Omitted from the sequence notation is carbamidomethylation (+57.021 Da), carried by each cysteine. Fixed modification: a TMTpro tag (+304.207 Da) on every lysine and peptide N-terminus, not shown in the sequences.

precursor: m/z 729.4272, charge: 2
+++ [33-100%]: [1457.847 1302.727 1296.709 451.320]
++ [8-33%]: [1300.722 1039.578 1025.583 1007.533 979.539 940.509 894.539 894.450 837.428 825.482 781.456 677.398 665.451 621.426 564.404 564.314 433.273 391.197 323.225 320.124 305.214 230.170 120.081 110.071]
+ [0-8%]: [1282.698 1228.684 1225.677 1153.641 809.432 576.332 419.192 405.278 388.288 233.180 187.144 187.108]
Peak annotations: 451.32 is y1, 564.40 is y2, 621.43 is y3, 781.46 is y4, 894.54 is y5, 1025.58 is y6, 433.27 is b1, 564.31 is b2, 677.40 is b3, 837.43 is b4, 894.45 is b5, 1007.53 is b6, 405.28 is a1, 809.43 is a4, 979.54 is a6, 1457.85 is precursor, 305.21 is whole tag
Ranked matches: {"QMLCGIK": "firm"}
Chemical formula: C51[13C]14H114N12[15N]4O16S2
Theoretical neutral mass: 1456.8391 Da
Mass error: +0.5 ppm
Matched intensity: 50%
Backbone bonds with an ion: 6 of 6
Precursor neutral mass: 1456.840 Da
Stretches of unproven order: none

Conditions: Organism(s): Rattus norvegicus. Cleavage enzyme: trypsin. The data come from Q Exactive HF.